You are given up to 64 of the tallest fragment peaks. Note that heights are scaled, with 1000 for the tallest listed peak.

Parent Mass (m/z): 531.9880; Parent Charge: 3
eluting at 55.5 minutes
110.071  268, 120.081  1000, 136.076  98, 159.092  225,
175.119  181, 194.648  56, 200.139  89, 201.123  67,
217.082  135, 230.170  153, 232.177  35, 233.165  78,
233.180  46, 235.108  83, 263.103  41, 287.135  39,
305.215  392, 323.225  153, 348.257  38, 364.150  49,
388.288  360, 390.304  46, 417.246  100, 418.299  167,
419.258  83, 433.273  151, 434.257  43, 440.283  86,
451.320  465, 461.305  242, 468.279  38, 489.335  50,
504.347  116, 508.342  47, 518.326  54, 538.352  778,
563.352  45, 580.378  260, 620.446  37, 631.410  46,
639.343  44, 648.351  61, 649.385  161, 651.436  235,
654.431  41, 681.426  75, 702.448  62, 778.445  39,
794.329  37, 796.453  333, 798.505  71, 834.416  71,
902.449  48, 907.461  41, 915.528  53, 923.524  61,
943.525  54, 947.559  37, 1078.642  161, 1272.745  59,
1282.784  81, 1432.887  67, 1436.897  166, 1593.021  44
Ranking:
* FK(+304.21)TDFLSK(+304.21)	0.99
Calculated mass: 1592.9423 Da
Explained intensity: 47%
Backbone bonds with an ion: 6 of 7
Organism: Rattus norvegicus
Measured neutral mass: 1592.942 Da
Stretches of unproven order: F1-K2
Assigned peaks:
110.071  268 [unknown], 120.081  1000 [imm(F)], 136.076  98 [unknown], 159.092  225 [unknown],
175.119  181 [unknown], 194.648  56 [unknown], 200.139  89 [unknown], 201.123  67 [unknown],
217.082  135 [unknown], 230.170  153 [unknown], 232.177  35 [unknown], 233.165  78 [unknown],
233.180  46 [unknown], 235.108  83 [unknown], 263.103  41 [unknown], 287.135  39 [unknown],
305.215  392 [cleaved tag], 323.225  153 [unknown], 348.257  38 [unknown], 364.150  49 [internal TDF],
388.288  360 [unknown], 390.304  46 [unknown], 417.246  100 [unknown], 418.299  167 [unknown],
419.258  83 [unknown], 433.273  151 [unknown], 434.257  43 [unknown], 440.283  86 [unknown],
451.320  465 [y1], 461.305  242 [unknown], 468.279  38 [unknown], 489.335  50 [unknown],
504.347  116 [unknown], 508.342  47 [unknown], 518.326  54 [unknown], 538.352  778 [y2],
563.352  45 [b2-17], 580.378  260 [b2], 620.446  37 [unknown], 631.410  46 [unknown],
639.343  44 [unknown], 648.351  61 [unknown], 649.385  161 [internal K(+304.21)TD], 651.436  235 [y3],
654.431  41 [unknown], 681.426  75 [b3], 702.448  62 [unknown], 778.445  39 [b4-18],
794.329  37 [unknown], 796.453  333 [b4], 798.505  71 [y4], 834.416  71 [unknown],
902.449  48 [unknown], 907.461  41 [unknown], 915.528  53 [a5], 923.524  61 [unknown],
943.525  54 [b5], 947.559  37 [unknown], 1078.642  161 [unknown], 1272.745  59 [unknown],
1282.784  81 [unknown], 1432.887  67 [unknown], 1436.897  166 [unknown], 1593.021  44 [unknown]

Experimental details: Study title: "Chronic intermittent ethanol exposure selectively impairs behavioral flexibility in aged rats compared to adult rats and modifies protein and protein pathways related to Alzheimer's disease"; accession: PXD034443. Sample organism: Rattus norvegicus. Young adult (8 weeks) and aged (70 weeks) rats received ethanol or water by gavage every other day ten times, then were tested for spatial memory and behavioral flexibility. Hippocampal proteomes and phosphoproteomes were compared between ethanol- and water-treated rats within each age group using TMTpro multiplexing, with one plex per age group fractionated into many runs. Recorded for this sample: material: hippocampus; time: young adult (8 weeks old at start); tmt mix: ethanol gavage and water gavage rats; fraction: 13. enzyme=trypsin. Data acquired on Q Exactive HF.